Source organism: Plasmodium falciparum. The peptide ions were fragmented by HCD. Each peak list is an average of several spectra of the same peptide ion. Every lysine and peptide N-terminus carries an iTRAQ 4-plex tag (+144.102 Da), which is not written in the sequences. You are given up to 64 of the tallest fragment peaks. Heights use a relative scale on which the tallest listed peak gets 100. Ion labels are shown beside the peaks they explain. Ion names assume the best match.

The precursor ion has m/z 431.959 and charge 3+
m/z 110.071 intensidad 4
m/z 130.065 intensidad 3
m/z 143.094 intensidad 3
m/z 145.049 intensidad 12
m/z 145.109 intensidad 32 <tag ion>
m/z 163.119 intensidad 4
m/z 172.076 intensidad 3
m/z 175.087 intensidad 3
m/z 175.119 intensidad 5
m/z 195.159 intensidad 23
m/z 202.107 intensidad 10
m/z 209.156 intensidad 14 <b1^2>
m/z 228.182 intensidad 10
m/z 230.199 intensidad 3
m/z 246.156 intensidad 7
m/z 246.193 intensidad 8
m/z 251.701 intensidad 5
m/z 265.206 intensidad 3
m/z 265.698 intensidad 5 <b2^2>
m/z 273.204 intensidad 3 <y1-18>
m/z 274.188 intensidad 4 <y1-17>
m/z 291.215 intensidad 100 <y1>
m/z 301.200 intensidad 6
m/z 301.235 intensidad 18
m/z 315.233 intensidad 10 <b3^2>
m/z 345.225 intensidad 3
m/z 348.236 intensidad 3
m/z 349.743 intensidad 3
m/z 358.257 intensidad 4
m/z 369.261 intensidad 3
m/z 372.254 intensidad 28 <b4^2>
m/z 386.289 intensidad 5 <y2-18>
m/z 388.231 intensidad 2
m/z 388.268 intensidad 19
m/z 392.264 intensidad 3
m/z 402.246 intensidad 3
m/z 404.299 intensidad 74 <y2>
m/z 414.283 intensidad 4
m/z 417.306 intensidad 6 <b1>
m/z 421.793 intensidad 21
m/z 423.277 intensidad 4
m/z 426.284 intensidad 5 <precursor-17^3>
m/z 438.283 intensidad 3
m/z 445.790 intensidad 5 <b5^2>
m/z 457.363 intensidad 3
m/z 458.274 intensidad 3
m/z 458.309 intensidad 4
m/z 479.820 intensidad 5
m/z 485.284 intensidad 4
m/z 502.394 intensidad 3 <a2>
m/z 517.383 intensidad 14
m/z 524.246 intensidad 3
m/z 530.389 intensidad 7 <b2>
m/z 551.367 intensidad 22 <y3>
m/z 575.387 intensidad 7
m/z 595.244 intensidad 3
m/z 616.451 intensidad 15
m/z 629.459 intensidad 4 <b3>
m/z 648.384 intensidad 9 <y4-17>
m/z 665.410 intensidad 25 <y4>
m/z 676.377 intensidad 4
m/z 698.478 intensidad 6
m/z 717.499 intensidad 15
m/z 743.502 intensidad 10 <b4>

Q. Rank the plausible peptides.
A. KLVNFIK (99%)

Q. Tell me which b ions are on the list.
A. b1, b2, b3, b4 and b5.